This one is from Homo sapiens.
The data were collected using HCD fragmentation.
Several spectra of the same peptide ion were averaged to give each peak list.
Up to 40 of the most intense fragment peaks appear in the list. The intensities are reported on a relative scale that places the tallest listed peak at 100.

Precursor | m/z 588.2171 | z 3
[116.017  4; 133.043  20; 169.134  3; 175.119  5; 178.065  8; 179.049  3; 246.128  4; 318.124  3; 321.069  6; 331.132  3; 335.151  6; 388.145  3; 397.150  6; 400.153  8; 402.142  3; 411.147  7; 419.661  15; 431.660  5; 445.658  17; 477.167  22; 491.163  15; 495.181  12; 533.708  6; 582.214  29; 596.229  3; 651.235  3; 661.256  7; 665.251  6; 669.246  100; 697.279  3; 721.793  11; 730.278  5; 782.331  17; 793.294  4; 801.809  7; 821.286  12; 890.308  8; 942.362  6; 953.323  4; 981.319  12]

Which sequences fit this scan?
1. C[Carbamidomethyl]C[Carbamidomethyl]RPSC[Carbamidomethyl]C[Carbamidomethyl]ISSC[Carbamidomethyl]C[Carbamidomethyl]R: 0.99

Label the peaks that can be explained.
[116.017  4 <?>; 133.043  20 <a_1>; 169.134  3 <?>; 175.119  5 <y_1>; 178.065  8 <?>; 179.049  3 <?>; 246.128  4 <?>; 318.124  3 <y_2-NH3>; 321.069  6 <b_2>; 331.132  3 <b_5(2+)>; 335.151  6 <y_2>; 388.145  3 <?>; 397.150  6 <?>; 400.153  8 <?>; 402.142  3 <b_6-H2O(2+)>; 411.147  7 <b_6(2+)>; 419.661  15 <?>; 431.660  5 <?>; 445.658  17 <?>; 477.167  22 <b_3>; 491.163  15 <b_7(2+)>; 495.181  12 <y_3>; 533.708  6 <?>; 582.214  29 <y_4>; 596.229  3 <?>; 651.235  3 <y_5-H2O>; 661.256  7 <b_5>; 665.251  6 <?>; 669.246  100 <y_5>; 697.279  3 <?>; 721.793  11 <y_11(2+)>; 730.278  5 <?>; 782.331  17 <y_6>; 793.294  4 <y_12-NH3(2+)>; 801.809  7 <y_12(2+)>; 821.286  12 <b_6>; 890.308  8 <?>; 942.362  6 <y_7>; 953.323  4 <a_7>; 981.319  12 <b_7>]

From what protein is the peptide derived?
Keratin-associated protein 4-3 (KRTAP4-3, Q9BYR4), residues 39 to 51 (not unique: other genes encoding it, 1).